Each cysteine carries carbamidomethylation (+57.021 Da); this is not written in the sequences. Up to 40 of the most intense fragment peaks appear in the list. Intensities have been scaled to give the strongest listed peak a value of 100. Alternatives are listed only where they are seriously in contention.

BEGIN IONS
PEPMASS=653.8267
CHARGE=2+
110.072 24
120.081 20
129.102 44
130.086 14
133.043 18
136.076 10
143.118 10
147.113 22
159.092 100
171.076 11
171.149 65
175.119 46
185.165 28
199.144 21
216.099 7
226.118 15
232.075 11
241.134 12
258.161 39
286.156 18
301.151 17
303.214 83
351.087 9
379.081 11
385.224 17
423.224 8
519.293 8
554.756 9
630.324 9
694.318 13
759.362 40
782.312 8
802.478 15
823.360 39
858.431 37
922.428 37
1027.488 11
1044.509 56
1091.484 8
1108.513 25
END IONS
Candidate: VVWVEEM[Oxidation]DKR, probability 99%
Theoretical neutral mass: 1305.6387 Da
Mass error: +0.1 ppm
Share of listed intensity explained: 67%
Cleavages seen: 6 of 9
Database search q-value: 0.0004
Peak labels: 159.09 imm W, 303.21 y2, 171.15 a2, 1044.51 y8-CH4SO, 175.12 y1, 759.36 y6-CH4SO, 823.36 y6, 258.16 VW-CO internal, 922.43 y7, 858.43 y7-CH4SO, 1108.51 y8, 199.14 b2, 286.16 VW internal, 385.22 b3, 694.32 y5, 630.32 y5-CH4SO, 554.76 y8 2+, 1091.48 y8-NH3

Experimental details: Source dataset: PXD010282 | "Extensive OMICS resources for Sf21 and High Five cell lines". Species listed for the study: Spodoptera frugiperda and Trichoplusia ni. Experimental condition: strain: Sf21; material: cells; extract: tryptic peptides, high pH reversed-phase prefractionated; method: MaxQuant Andromeda peak list, HCD FTMS. Protease for the digest: trypsin. Processing: isotope clusters collapsed and converted to charge 1; other peaks left as measured.